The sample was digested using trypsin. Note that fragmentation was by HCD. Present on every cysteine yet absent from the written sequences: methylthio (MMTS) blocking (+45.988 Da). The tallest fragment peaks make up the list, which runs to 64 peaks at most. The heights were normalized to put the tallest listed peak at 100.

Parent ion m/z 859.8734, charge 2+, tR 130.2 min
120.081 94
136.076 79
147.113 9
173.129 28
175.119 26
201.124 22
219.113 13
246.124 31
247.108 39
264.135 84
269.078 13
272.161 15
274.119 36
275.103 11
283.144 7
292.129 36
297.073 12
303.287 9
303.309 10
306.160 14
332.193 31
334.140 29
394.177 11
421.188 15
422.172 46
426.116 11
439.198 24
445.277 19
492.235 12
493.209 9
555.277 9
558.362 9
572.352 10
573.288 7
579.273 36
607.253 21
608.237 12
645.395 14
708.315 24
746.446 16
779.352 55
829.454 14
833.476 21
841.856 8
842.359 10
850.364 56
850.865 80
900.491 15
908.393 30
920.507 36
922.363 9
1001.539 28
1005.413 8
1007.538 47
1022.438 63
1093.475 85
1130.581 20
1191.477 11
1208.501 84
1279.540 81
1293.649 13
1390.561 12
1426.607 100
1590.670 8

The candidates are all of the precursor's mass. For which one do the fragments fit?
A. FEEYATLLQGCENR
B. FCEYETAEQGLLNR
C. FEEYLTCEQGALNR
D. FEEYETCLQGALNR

Answer: B

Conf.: fairly confident, 90%
Identified fragments: 120.081 (Imm-F); 136.076 (Imm-Y); 1001.539 (y9); 175.119 (y1); 1130.581 (y10); 900.491 (y8); 829.454 (y7); 1293.649 (y11); 269.078 (a2); 297.073 (b2); 426.116 (b3); 572.352 (y5)